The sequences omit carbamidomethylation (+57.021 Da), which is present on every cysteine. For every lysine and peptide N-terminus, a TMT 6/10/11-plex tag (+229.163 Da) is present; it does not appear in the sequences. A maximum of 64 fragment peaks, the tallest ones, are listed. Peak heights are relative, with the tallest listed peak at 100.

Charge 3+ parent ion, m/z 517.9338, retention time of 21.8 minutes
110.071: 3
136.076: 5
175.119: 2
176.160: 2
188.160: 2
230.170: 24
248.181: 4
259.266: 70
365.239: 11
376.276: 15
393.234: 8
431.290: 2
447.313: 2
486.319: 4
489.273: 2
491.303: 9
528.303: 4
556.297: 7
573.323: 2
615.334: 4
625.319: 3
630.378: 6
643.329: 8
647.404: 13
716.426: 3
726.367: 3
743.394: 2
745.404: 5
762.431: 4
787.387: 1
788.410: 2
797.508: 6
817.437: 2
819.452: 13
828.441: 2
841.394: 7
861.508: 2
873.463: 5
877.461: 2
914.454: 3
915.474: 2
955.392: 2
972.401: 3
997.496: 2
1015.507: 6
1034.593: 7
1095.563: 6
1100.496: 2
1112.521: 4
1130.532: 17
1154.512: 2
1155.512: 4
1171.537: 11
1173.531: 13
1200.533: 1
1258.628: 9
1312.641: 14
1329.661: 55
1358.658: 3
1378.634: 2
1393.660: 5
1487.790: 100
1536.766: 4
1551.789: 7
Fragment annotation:
230.170  whole tag
376.276  y1
647.404  y3
365.239  a1
491.303  y2
643.329  b3
393.234  b1
556.297  b2
841.394  b5-CH4SO
1551.789  precursor
630.378  y3-NH3
1095.563  y7-CH4SO
136.076  immonium Y
745.404  y4-NH3
528.303  a2
615.334  a3
1112.521  b7-CH4SO
762.431  y4
625.319  b3-H2O
726.367  b4-CH4SO
997.496  b6-CH4SO
Sequence: YYSM(+15.99)DRDK, confident
Modifications: oxidation on M4
Formula: C62[13C]8H108N14[15N]2O21S
Calculated monoisotopic mass: 1550.7805 Da
Matched intensity: 28%
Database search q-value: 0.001
Protein's organism: Bacillus subtilis
Measured neutral mass: 1550.780 Da
Order taken from the database: none

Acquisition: The sample under study is from Bacillus subtilis PY79. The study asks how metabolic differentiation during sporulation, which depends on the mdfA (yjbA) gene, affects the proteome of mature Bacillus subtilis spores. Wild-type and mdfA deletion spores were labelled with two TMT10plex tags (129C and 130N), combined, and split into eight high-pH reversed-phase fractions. Experimental condition: strain: PY79; material: mature spores; extract: high pH reversed-phase peptide fraction; fraction: 2. Proteolytic enzyme: trypsin. Measurements were performed with Orbitrap Fusion as the instrument.